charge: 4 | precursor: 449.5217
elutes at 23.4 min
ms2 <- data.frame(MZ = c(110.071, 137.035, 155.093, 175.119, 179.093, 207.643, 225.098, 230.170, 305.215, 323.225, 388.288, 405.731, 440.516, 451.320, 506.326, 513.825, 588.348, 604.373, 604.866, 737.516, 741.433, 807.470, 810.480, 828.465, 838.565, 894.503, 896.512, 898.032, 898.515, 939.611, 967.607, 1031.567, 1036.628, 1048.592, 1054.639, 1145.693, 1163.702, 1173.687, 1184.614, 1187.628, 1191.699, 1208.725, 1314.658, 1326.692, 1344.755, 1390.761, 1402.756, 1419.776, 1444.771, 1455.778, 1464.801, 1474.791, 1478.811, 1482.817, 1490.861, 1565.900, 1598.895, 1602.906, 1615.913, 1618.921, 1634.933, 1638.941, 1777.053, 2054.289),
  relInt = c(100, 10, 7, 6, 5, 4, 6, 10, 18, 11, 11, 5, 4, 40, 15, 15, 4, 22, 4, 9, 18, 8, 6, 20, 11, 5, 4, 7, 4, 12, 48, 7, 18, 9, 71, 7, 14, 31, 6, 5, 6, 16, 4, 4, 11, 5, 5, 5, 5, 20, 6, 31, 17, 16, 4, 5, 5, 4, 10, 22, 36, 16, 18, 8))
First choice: [TMTpro]-K[TMTpro]TESHH[Oxidation]K[TMTpro] (90%)
Chemical formula: C60[13C]21H134N16[15N]6O22
Backbone bonds with an ion: 6 of 6
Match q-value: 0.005
Observed mass: 1794.058 Da
Order not shown by the fragments: none
Labelled peaks:
| m/z | ion |
|---|---|
| 110.071 | immonium H |
| 225.098 | SH internal |
| 305.215 | whole tag |
| 405.731 | y4-H2O^2 |
| 451.320 | y1 |
| 604.373 | y2 |
| 737.516 | b1 |
| 741.433 | y3 |
| 828.465 | y4 |
| 838.565 | b2 |
| 898.032 | p^2 |
| 939.611 | a3 |
| 967.607 | b3 |
| 1036.628 | b4-H2O |
| 1054.639 | b4 |
| 1163.702 | a5 |
| 1173.687 | b5-H2O |
| 1191.699 | b5 |
| 1344.755 | b6 |

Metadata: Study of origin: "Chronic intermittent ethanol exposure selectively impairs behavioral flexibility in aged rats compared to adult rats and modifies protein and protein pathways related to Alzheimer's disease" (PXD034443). Organism(s): Rattus norvegicus. Sample conditions: material: hippocampus; time: aged (70 weeks old at start); tmt mix: ethanol gavage and water gavage rats; fraction: 10. The enzyme used for digestion was trypsin. Data acquired on Q Exactive HF.